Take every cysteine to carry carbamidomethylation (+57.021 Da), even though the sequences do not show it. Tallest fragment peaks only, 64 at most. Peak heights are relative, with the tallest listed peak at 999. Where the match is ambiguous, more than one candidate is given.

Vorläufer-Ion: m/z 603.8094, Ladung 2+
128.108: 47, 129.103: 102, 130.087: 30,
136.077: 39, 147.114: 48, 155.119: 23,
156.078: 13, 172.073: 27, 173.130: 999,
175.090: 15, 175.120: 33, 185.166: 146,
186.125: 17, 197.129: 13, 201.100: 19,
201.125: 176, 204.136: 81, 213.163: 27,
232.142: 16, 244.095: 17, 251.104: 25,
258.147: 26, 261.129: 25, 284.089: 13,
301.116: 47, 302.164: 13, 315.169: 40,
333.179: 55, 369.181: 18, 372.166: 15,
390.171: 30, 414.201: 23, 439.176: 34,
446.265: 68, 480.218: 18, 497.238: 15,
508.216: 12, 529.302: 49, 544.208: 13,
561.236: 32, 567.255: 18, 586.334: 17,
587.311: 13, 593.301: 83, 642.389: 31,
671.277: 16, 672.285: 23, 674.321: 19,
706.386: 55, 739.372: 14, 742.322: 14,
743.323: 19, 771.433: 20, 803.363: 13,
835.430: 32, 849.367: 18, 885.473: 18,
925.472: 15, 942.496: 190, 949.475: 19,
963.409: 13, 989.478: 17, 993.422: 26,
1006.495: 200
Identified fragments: y1 147.114, y2 204.136, y3 333.179, y4 446.265, y5 593.301, y6 706.386, y7 835.430, y8 949.475, y9 1006.495, b2 201.125, b3 258.147, y1-H2O 129.103, y1-NH3 130.087, y2-H2O 186.125, y3-H2O 315.169, y5-CH4SO 529.302, y6-CH4SO 642.389, y7-CH4SO 771.433, y8-CH4SO 885.473, y9-CH4SO 942.496, a2 173.130, int. GN 172.073, int. NE 244.095, int. IM[Oxidation] 261.129, int. GNE 301.116, int. EIM[Oxidation] 390.171, int. GNEI 414.201
Sequence: TVGNEIM[Oxidation]IEGK
Confidence: firm
Chemical formula: C50H87N13O19S | Error: +6.7 ppm | Explained intensity: 75% | Bonds covered: 9 of 10 | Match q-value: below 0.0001

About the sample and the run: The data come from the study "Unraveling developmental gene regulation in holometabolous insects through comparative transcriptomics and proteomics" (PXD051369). Material from Bombyx mori was analysed. Peptides were produced with trypsin as the protease. Instrument: Orbitrap Exploris 480, HCD.